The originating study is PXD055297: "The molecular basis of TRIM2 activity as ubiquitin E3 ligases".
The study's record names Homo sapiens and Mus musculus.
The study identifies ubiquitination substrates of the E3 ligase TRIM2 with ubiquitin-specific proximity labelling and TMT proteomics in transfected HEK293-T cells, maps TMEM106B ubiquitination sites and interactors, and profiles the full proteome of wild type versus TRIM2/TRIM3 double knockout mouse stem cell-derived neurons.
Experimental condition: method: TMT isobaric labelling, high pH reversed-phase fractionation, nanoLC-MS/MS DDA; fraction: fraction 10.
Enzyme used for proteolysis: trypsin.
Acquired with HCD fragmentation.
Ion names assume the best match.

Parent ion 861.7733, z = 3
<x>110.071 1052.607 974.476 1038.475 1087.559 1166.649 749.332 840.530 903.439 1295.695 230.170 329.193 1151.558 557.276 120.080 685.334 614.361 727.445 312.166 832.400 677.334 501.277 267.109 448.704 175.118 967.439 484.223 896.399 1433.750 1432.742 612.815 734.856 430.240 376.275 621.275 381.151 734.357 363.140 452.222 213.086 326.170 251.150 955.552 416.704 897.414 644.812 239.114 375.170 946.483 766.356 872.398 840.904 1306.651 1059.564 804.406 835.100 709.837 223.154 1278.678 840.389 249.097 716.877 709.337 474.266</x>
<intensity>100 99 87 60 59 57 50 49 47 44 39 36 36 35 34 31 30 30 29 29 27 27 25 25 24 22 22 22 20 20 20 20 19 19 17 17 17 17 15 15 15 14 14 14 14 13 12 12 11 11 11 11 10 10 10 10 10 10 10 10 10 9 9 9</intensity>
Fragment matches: y(1) (175.118) | y(3) (329.193) | y(4) (430.240) | y(5) (501.277) | y(6) (614.361) | y(7) (727.445) | y(8) (840.530) | y(9) (955.552) | y(10) (1052.607) | y(11) (1166.649) | y(12) (1295.695) | y(13) (1432.742) | y(13)^2 (716.877) | b(3) (621.275) | b(4) (749.332) | b(5) (896.399) | b(6) (967.439) | b(7) (1038.475) | b(8) (1151.558) | b(9)^2 (644.812) | b(10)^2 (709.337) | b(11)^2 (766.356) | b(13)^2 (872.398) | y(3)-NH3 (312.166) | y(12)-NH3 (1278.678) | b(3)-CH4SO (557.276) | b(4)-CH4SO (685.334) | b(5)-CH4SO (832.400) | b(6)-CH4SO (903.439) | b(7)-CH4SO (974.476) | b(8)-CH4SO (1087.559) | int PD (213.086) | int LH-CO (223.154) | int HE-CO (239.114) | int HE-H2O (249.097) | int LH (251.150) | int HE (267.109) | int PDI (326.170) | int HEN-H2O (363.140) | int HEN (381.151) | immonium H (110.071) | immonium F (120.080) | cleaved tag (230.170) | b(10)^2 iso1 (709.837) | y(13) iso1 (1433.750)
Possible sequences:
#1 [TMT6plex]-M[Oxidation]EDQFAALHENPDIIIATPGR [0.99]
Mass error: -0.8 ppm
Explained intensity: 83%
Cleavages seen: 17 of 20
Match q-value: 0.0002
Precursor neutral mass: 2582.298 Da